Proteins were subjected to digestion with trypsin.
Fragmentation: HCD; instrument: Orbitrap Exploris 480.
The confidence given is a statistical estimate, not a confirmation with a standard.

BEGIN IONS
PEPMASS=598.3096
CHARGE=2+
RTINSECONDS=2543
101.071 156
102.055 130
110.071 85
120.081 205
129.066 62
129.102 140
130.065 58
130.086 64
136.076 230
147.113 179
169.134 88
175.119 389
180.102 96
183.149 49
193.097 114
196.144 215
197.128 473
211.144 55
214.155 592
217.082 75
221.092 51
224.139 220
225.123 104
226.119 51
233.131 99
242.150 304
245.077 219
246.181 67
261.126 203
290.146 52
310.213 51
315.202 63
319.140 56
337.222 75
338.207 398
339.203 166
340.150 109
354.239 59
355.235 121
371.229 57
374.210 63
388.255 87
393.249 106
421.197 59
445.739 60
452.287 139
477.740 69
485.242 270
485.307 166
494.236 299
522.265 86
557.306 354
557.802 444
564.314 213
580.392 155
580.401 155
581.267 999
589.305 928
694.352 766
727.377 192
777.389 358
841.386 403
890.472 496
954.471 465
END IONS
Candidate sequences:
1) QLLM[Oxidation]ISGFDR [99%]
Chemical formula: C52H86N14O16S
Theoretical neutral mass: 1194.6067 Da
Precursor mass error: -1.7 ppm
Bonds covered: 7 of 9
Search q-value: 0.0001
From protein: Aspartate--tRNA ligase (aspS, D6BAS3)
Position in protein: 203-212
Organism: Streptomyces albidoflavus
Order not shown by the fragments: Q1-L2, G7-F8
Annotated peaks: 175.119 y1, 290.146 y2, 494.236 y4, 581.267 y5, 694.352 y6, 841.386 y7, 421.197 y7^2, 954.471 y8, 477.740 y8^2, 242.150 b2, 355.235 b3, 777.389 y7-CH4SO, 890.472 y8-CH4SO, 445.739 y8-CH4SO^2, 224.139 b2-H2O, 225.123 b2-NH3, 337.222 b3-H2O, 338.207 b3-NH3, 485.242 b4-NH3, 101.071 a1, 214.155 a2, 589.305 precursor-H2O^2, 233.131 internal-LM[Oxidation]-CO, 261.126 internal-LM[Oxidation], 374.210 internal-LLM[Oxidation], 120.081 immonium F